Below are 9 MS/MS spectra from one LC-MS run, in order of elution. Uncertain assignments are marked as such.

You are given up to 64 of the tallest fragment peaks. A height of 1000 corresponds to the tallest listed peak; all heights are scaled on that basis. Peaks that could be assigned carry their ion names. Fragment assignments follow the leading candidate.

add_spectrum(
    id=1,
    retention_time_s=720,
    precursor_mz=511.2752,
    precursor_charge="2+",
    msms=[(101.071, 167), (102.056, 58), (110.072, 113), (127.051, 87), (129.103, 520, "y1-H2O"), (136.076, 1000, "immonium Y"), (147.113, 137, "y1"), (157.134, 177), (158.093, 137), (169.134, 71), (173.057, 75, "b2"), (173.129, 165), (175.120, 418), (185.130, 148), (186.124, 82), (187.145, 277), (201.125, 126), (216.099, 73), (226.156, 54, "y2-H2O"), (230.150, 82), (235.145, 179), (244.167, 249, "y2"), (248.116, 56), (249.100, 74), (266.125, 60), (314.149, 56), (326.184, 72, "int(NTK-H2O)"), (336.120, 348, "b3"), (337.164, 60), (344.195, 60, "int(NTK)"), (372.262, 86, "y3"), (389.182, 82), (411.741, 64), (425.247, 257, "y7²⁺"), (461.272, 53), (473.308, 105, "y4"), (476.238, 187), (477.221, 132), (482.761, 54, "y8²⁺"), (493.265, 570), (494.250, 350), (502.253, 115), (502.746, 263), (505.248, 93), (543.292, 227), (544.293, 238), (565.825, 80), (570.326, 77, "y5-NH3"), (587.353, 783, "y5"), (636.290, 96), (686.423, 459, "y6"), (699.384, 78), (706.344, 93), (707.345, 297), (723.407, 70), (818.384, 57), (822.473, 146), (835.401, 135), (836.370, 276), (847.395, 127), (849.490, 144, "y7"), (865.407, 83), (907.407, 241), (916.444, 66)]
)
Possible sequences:
- GDYVNTKPK (prob. 99%)
Chemical formula: C45H72N12O15
Precursor mass error: +11.6 ppm
Residues whose order the peaks leave open: none

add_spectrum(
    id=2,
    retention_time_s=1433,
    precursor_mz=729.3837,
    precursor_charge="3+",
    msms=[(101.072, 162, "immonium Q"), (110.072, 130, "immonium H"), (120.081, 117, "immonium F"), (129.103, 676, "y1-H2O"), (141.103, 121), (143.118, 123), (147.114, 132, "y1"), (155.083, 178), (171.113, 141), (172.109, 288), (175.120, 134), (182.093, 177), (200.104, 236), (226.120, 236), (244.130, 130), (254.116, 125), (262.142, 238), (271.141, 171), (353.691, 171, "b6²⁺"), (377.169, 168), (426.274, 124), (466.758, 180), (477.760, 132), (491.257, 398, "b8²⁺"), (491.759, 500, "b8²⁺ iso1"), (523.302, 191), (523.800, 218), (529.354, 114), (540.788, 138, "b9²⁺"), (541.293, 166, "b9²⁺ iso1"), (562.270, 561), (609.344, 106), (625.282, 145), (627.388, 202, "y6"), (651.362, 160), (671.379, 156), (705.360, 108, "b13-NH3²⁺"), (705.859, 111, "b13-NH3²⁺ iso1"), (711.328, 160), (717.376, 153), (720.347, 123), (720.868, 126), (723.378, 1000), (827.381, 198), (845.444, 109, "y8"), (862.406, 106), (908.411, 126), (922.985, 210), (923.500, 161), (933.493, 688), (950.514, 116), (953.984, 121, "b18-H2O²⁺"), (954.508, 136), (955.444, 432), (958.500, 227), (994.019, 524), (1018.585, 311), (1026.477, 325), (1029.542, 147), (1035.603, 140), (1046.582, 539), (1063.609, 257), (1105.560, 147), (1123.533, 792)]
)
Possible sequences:
- RLQNHGFQVSTASMPGNVLK via the M+2 peak (prob. 40%)
- RLQNHGFQVSTASMPGN[Deamidated]VLK via the M+1 peak (prob. 20%)

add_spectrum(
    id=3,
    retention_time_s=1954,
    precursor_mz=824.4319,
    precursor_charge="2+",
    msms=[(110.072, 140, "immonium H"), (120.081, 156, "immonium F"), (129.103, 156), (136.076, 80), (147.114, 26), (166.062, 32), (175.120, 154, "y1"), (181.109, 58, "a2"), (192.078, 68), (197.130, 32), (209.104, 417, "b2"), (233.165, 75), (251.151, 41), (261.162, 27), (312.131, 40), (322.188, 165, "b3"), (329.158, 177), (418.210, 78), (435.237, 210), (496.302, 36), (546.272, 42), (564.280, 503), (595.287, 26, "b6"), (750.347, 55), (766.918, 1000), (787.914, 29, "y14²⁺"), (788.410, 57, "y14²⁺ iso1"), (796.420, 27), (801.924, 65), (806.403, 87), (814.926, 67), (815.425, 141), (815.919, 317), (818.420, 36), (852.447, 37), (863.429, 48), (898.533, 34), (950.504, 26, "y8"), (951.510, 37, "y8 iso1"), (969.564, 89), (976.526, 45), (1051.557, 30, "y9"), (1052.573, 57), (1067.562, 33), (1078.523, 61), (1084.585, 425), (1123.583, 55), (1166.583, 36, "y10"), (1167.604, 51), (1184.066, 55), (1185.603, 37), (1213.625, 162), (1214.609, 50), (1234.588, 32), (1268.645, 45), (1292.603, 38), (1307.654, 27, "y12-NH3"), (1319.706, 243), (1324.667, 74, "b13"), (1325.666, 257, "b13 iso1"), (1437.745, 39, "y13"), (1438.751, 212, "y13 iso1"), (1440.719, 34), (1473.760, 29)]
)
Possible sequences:
- AHLGTDTVVEMGLFR via the M+2 peak (prob. 99%)
Chemical formula: C72H116N20O22S
Residues whose order the peaks leave open: G4-T5, V8-L13

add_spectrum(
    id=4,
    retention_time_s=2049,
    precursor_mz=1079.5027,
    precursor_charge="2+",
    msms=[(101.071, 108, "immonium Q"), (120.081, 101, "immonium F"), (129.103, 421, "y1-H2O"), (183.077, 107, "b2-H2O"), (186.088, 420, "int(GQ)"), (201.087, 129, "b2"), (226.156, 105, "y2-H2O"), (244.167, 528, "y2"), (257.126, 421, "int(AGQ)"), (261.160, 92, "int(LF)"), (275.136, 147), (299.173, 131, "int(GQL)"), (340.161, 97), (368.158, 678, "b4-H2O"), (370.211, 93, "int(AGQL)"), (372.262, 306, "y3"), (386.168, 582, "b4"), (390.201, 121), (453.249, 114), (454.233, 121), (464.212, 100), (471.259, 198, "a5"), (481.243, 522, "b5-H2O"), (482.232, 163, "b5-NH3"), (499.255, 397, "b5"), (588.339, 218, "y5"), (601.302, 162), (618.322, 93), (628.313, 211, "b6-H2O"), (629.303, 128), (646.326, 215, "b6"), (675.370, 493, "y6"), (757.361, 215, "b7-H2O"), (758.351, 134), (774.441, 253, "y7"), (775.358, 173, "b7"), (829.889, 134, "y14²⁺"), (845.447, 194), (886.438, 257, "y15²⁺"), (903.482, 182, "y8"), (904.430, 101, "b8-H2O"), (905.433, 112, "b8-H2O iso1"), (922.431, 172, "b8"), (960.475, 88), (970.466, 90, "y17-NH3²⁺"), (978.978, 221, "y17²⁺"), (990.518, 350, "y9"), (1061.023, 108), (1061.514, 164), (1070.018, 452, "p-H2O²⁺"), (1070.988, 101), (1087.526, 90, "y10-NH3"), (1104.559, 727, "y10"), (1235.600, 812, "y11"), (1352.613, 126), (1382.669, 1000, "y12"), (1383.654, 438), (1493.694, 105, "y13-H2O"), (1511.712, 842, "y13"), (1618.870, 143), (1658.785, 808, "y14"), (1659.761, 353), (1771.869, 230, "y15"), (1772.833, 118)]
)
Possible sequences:
- EAGQLFEFMNSEVSSEKPK via the M+1 peak (prob. 90%)
Chemical formula: C94H145N23O33S
Residues whose order the peaks leave open: E1-A2, G3-Q4, S15-E16, P18-K19

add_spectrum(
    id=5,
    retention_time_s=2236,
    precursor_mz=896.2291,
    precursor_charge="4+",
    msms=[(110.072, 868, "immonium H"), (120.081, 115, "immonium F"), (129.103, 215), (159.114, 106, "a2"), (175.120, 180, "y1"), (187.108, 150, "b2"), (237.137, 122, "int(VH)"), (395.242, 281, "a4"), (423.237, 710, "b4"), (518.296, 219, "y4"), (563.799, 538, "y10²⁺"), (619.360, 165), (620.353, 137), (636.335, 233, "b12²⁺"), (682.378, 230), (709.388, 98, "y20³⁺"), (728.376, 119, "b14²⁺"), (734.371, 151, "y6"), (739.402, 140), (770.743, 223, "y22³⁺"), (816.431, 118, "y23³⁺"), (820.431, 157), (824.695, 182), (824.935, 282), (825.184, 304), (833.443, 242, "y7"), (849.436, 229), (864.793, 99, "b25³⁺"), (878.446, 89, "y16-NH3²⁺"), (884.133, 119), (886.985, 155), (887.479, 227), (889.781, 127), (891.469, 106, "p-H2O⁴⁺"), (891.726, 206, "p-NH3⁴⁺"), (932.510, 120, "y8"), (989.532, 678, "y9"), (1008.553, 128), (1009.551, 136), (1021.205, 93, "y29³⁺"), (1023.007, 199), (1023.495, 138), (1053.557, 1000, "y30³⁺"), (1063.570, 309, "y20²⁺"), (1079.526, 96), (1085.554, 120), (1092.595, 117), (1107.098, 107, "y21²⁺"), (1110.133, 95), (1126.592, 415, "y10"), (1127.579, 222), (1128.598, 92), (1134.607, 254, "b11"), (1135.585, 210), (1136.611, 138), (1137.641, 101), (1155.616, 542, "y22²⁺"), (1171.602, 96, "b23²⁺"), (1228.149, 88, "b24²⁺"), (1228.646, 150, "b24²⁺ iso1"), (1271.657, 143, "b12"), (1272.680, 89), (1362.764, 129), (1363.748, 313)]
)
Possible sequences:
- SVVHPGMLLAEHPSPAKGDLFASIHGVVTDITER via the M+1 peak (prob. 90%)
Chemical formula: C159H254N44O48S
Residues whose order the peaks leave open: S1-V2, V3-H4, G6-E11, P15-S23, T29-D30, I31-E33

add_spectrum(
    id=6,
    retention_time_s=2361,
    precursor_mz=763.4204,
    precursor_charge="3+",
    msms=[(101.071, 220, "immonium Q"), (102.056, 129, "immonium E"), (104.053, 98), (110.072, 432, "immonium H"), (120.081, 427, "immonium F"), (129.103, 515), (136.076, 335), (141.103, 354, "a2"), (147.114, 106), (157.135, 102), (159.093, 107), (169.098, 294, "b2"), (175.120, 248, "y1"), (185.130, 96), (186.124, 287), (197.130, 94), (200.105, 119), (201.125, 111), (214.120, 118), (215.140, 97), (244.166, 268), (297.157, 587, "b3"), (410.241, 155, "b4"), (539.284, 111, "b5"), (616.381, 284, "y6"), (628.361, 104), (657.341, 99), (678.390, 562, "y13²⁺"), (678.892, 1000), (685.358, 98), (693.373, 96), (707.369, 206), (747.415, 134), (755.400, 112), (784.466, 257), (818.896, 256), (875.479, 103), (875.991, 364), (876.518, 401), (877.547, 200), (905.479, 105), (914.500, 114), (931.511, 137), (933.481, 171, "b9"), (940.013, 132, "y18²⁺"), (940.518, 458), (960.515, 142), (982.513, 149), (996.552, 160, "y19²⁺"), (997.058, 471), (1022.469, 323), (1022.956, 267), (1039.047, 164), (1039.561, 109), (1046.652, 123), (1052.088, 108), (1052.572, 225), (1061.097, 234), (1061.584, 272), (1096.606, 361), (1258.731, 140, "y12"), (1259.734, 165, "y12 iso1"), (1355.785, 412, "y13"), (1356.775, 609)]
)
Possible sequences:
- PAQLEGLSHPPDAVIFGSALLR (prob. 90%)
Chemical formula: C104H166N28O30
Precursor mass error: +3.0 ppm
Residues whose order the peaks leave open: P1-A2, G6-H9, P11-F16, G17-L21

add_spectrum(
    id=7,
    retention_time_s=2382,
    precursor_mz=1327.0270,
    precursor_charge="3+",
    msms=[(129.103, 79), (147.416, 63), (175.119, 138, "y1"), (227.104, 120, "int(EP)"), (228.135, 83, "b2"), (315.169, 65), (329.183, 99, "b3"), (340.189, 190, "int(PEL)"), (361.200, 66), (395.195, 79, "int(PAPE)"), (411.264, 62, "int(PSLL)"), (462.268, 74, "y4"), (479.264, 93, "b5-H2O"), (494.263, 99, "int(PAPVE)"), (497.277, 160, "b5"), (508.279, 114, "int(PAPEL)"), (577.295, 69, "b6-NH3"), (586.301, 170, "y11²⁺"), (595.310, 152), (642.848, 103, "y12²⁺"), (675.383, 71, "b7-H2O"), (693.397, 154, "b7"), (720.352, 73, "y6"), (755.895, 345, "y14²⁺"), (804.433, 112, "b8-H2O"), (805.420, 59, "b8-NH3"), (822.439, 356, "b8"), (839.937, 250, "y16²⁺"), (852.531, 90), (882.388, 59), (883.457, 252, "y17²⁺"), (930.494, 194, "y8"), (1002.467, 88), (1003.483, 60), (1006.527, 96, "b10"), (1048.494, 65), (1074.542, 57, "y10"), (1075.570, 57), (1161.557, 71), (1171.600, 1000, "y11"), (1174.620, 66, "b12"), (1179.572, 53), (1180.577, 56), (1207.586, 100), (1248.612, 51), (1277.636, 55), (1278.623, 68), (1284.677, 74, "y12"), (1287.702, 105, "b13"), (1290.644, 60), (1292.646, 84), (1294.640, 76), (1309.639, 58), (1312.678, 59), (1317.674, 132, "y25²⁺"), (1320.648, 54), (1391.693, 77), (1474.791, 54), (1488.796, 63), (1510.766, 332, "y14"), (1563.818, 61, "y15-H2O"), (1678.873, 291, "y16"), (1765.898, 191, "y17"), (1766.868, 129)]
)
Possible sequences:
- VQTPAPVEPSPALGEDDPSLLVSPAPELPGSPIEESTVR via the M+1 peak (prob. 99%)
Chemical formula: C175H281N43O62
Residues whose order the peaks leave open: V1-Q2, P4-A5, P6-V7, P9-S10, P11-A12, E15-V22, P24-A25, P26-E27, G30-S31, P32-I33, S36-V38

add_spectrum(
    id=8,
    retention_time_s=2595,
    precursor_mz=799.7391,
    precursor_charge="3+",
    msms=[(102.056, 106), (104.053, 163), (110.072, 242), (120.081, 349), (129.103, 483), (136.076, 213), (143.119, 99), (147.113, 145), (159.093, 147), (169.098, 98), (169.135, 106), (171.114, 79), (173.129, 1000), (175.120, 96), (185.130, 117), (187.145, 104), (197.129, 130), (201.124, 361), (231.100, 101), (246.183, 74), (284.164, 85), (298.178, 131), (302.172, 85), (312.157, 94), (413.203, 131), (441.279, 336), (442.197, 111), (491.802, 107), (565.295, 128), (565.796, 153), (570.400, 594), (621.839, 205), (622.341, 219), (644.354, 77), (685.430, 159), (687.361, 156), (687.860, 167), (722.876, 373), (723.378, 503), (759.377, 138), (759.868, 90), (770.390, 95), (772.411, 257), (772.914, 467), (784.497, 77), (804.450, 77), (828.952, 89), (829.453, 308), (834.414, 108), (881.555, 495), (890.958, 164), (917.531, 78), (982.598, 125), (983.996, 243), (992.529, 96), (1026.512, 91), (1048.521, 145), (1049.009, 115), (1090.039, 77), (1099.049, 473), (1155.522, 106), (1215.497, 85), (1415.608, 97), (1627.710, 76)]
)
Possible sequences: unassigned

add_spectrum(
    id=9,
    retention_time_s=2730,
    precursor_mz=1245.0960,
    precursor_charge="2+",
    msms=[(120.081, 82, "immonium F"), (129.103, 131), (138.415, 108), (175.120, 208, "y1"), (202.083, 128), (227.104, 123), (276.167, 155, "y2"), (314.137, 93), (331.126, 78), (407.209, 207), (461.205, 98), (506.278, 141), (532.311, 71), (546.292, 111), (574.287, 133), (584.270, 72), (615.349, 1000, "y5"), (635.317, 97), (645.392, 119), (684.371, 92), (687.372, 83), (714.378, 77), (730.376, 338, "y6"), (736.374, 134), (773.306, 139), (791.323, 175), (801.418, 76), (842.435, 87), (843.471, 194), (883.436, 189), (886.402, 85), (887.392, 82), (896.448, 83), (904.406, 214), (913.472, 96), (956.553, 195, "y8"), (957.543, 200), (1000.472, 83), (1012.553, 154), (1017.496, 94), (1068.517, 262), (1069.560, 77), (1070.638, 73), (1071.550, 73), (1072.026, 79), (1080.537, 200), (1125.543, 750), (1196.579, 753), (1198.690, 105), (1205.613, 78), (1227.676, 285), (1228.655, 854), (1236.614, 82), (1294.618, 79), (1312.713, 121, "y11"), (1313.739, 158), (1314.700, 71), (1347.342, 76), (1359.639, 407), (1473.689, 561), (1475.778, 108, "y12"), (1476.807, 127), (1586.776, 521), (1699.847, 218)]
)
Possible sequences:
- LGMNSDFTM[Oxidation]YDQLLLDPELTR via the M+1 peak (prob. 75%)
- LGM[Oxidation]NSDFTMYDQLLLDPELTR via the M+1 peak (prob. 10%)

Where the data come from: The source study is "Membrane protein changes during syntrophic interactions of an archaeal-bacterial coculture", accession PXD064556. Species listed for the study: Nitratidesulfovibrio vulgaris str. Hildenborough and Methanococcus maripaludis S2. Conditions of this sample: material: whole cells; medium: CCMA medium, anaerobic, 37 °C; time: stationary phase. Proteins were digested with trypsin. MS2 spectra: HCD, acquired on Orbitrap Exploris 480.